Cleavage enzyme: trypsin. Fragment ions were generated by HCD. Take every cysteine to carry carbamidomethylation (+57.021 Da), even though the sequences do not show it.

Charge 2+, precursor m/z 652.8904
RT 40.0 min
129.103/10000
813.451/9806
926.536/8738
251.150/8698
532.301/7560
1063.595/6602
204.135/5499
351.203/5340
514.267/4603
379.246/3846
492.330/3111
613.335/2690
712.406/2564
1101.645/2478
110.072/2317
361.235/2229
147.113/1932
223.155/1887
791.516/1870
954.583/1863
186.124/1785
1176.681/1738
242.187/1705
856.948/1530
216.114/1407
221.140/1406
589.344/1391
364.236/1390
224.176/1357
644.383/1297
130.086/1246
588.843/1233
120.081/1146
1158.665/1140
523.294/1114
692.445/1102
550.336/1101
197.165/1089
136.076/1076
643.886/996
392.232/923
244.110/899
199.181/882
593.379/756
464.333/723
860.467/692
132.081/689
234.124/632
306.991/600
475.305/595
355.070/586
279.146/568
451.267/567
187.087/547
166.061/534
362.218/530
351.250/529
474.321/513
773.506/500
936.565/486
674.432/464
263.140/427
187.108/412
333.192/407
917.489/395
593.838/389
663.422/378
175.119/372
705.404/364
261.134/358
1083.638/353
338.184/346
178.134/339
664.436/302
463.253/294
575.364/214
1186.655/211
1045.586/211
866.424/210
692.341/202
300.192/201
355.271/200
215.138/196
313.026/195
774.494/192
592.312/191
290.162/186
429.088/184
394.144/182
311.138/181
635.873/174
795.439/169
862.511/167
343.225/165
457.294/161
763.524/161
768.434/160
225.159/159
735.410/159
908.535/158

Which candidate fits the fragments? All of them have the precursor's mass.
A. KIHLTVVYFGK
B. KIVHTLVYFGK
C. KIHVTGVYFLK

KIHLTVVYFGK, option A. The b and y ions that match come to 21 for A, 15 for B and 11 for C.

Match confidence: confident
Ion assignments: 110.072 immonium H, 120.081 immonium F, 129.103 y1-H2O, 130.086 y1-NH3, 136.076 immonium Y, 147.113 y1, 186.124 y2-H2O, 187.108 y2-NH3, 204.135 y2, 215.138 internal LT, 223.155 internal IH-CO, 224.176 b2-H2O, 225.159 b2-NH3, 242.187 b2, 251.150 internal IH, 263.140 internal VY, 300.192 internal TVV, 311.138 internal YF, 333.192 y3-H2O, 351.203 y3, 351.250 a3, 361.235 b3-H2O, 362.218 b3-NH3, 364.236 internal IHL, 379.246 b3, 451.267 internal HLTV, 463.253 internal TVVY, 464.333 a4, 474.321 b4-H2O, 475.305 b4-NH3, 492.330 b4, 514.267 y4, 523.294 y9-H2O 2+, 532.301 y9 2+, 575.364 b5-H2O, 588.843 y10 2+, 589.344 y10 2+ iso1, 593.379 b5, 613.335 y5, 643.886 parent-H2O 2+, 644.383 parent-NH3 2+, 674.432 b6-H2O, 692.445 b6, 712.406 y6, 763.524 a7, 773.506 b7-H2O, 774.494 b7-NH3, 791.516 b7, 795.439 y7-H2O, 813.451 y7, 926.536 y8, 936.565 b8-H2O, 954.583 b8, 1045.586 y9-H2O, 1063.595 y9, 1083.638 b9-H2O, 1101.645 b9, 1158.665 b10, 1176.681 y10